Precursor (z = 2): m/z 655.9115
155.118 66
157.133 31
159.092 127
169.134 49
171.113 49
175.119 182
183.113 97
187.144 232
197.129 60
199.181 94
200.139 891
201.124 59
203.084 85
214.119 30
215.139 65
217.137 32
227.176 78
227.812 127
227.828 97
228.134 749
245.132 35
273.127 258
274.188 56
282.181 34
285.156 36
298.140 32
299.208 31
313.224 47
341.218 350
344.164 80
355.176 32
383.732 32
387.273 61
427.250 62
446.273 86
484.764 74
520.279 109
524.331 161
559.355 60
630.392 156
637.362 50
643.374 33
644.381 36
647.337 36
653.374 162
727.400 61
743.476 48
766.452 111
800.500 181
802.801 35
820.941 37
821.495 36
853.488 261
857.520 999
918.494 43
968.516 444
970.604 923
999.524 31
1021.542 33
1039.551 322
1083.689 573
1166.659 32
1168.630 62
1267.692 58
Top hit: NIILGGLALGLTR, almost certain
Elemental formula: C59H107N17O16
Mass error: +0.2 ppm
Matched intensity: 61%
Bond coverage: 9 of 12
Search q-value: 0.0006
Neutral mass: 1309.808 Da
Order not shown by the fragments: N1-I2, G10-T12
Peak identities: 175.12 [y1], 446.27 [y4], 559.36 [y5], 630.39 [y6], 743.48 [y7], 800.50 [y8], 857.52 [y9], 970.60 [y10], 1083.69 [y11], 228.13 [b2], 341.22 [b3], 200.14 [a2], 313.22 [a3], 171.11 [LG internal], 187.14 [LT-CO internal], 197.13 [LT-H2O internal], 199.18 [II-CO internal], 215.14 [LT internal], 227.18 [II internal]

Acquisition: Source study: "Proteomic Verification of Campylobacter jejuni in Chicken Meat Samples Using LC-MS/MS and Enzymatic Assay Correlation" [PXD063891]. The digestion used trypsin. Instrument = Orbitrap Exploris 240.